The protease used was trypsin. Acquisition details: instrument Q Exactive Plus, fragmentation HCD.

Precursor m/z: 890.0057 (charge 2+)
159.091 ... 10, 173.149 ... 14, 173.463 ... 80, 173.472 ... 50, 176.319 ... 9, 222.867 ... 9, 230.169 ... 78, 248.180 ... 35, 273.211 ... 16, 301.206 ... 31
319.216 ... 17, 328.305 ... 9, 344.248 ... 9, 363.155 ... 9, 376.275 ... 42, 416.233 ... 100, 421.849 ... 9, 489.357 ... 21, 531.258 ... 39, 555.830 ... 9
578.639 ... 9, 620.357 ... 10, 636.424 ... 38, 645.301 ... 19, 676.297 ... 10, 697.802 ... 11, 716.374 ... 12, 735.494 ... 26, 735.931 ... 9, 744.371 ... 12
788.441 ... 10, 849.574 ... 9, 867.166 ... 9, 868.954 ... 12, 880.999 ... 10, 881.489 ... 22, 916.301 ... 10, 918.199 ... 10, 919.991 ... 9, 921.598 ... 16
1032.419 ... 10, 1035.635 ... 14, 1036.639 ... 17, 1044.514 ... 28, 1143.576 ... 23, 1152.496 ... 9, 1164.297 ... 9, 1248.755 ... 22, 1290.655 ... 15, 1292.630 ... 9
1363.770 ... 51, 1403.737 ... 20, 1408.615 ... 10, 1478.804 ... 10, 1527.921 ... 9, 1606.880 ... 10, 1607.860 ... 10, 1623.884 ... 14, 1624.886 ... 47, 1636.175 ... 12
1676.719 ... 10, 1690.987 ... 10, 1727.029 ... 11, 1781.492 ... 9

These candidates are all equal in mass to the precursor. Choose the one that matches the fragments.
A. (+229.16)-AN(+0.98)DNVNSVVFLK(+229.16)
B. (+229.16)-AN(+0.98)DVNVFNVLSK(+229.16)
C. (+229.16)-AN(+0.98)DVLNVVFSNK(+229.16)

(+229.16)-AN(+0.98)DNVNSVVFLK(+229.16) (A). Matching b and y ions: 18 for A, 10 for B and 8 for C.

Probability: 99%
Explained peaks: y1 = 376.275 | y2 = 489.357 | y3 = 636.424 | y4 = 735.494 | y6 = 921.598 | y7 = 1035.635 | y9 = 1248.755 | y10 = 1363.770 | y11 = 1478.804 | b1 = 301.206 | b2 = 416.233 | b3 = 531.258 | b4 = 645.301 | b5 = 744.371 | b8 = 1044.514 | b9 = 1143.576 | b10 = 1290.655 | b11 = 1403.737 | a1 = 273.211 | a5 = 716.374 | parent-H2O 2+ = 880.999 | parent-NH3 2+ = 881.489 | whole tag = 230.169 | y7 M+1 = 1036.639